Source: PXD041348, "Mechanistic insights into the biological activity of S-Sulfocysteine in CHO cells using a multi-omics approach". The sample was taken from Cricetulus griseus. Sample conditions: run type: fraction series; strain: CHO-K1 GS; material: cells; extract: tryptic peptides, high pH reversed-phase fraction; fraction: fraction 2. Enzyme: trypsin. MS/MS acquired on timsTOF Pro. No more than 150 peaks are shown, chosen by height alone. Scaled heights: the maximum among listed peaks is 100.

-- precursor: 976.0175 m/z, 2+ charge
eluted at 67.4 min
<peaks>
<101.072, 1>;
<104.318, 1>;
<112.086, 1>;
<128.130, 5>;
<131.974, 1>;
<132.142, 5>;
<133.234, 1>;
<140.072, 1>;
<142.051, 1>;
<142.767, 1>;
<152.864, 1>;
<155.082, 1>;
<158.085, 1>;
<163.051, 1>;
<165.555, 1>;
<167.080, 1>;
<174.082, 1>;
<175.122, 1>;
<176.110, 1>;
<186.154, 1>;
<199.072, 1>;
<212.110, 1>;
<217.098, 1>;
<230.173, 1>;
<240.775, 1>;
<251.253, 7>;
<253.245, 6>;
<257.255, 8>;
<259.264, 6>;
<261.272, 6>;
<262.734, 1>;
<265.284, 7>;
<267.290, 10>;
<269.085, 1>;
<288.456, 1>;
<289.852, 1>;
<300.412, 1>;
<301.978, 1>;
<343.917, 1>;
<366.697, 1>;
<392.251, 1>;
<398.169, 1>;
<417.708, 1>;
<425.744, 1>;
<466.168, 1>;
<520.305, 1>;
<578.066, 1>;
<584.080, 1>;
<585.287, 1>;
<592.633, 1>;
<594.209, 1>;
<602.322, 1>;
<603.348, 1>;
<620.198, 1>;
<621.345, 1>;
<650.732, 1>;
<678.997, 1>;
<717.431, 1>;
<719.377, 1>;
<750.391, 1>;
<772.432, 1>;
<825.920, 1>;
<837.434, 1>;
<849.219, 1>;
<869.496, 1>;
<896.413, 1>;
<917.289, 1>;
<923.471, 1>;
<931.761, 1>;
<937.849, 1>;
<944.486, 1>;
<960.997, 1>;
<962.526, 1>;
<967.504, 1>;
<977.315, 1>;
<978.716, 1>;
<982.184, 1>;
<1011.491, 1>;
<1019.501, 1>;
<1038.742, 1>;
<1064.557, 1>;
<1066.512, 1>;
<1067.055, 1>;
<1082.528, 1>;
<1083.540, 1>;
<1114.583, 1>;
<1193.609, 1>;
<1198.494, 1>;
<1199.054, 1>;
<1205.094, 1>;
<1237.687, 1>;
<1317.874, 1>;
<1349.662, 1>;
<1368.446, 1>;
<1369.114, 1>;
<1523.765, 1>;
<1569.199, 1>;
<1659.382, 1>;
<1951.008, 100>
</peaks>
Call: [+304.2071]-SQTESSSAPGIPSGVSR 0.60; or another sequence or form 0.40
Neutral mass: 1950.020 Da
Peak labels: {"175.122": "y1 +R", "602.322": "y6", "772.432": "y8 +GI", "869.496": "y9 +P", "1114.583": "y12 +SSA", "392.251": "b1 +[+304.2071]-S", "520.305": "b2 +Q", "621.345": "b3 +T", "750.391": "b4 +E", "837.434": "b5 +S", "1011.491": "b7 +SS", "1082.528": "b8 +A", "1349.662": "b11 +PGI", "603.348": "b3-H2O", "967.504": "p-NH3²⁺", "1951.008": "p", "101.072": "Q immonium", "112.086": "R-NH3 immonium", "128.130": "reporter", "132.142": "reporter", "1083.540": "b8+i"}